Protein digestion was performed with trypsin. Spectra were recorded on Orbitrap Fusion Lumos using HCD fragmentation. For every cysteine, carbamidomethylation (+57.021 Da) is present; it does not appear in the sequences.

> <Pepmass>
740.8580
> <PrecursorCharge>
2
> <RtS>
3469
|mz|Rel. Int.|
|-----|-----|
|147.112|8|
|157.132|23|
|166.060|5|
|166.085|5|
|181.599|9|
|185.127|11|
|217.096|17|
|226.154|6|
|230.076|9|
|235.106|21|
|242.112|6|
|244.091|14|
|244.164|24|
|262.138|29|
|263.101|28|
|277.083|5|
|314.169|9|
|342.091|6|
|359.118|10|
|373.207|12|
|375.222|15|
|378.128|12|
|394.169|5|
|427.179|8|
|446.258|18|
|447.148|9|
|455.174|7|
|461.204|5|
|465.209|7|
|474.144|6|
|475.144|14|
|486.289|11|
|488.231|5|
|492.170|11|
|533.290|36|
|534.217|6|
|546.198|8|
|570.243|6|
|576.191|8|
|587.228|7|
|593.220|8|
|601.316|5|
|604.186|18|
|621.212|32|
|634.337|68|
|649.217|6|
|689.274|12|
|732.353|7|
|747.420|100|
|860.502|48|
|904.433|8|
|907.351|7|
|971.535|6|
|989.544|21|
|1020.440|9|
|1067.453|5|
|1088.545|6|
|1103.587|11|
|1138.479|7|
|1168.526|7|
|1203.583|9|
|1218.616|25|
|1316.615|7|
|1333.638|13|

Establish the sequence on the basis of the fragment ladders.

Precursor (2+) at m/z 740.8580: neutral mass 1479.701 Da.

y series, C-terminal residue first, counted from water plus a proton (19.018):
y1 147.112: +128.094 = K
y2 262.138: +115.026 = D
y3 375.222: +113.084 = L/I
y4 446.258: +71.036 = A
y5 533.290: +87.032 = S
y6 634.337: +101.047 = T
y7 747.420: +113.083 = L/I
y8 860.502: +113.082 = L/I
y9 989.544: +129.042 = E
y10 1103.587: +114.043 = N
y11 1218.616: +115.029 = D
y12 1333.638: +115.022 = D
From the final y ion to the whole peptide (MH+): 147.07 = F

b series, N-terminal residue first, counted from a proton (1.007):
b2 263.101: +262.094 = a gap consistent with D + F, or M + M
b3 378.128: +115.027 = D
b4 492.170: +114.042 = N
b5 621.212: +129.042 = E

The matching sequence is FDDNEIITSAIDK, which has a calculated mass of 1479.709 Da. Note that the steps do not separate L from I.

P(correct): 99%
Matched peaks: y1 = 147.112, internal AI-CO = 157.132, internal AI = 185.127, internal DN = 230.076, a2 = 235.106, internal NE = 244.091, y2 = 262.138, b2 = 263.101, internal DNE = 359.118, internal ITSA = 373.207, y3 = 375.222, b3 = 378.128, y4 = 446.258, internal DDNE = 474.144, b4-NH3 = 475.144, b4 = 492.170, y5 = 533.290, a5 = 593.220, b5-NH3 = 604.186, b5 = 621.212, y6 = 634.337, y7 = 747.420, y8 = 860.502, y9-H2O = 971.535, y9 = 989.544, y10 = 1103.587, y11 = 1218.616, y12 = 1333.638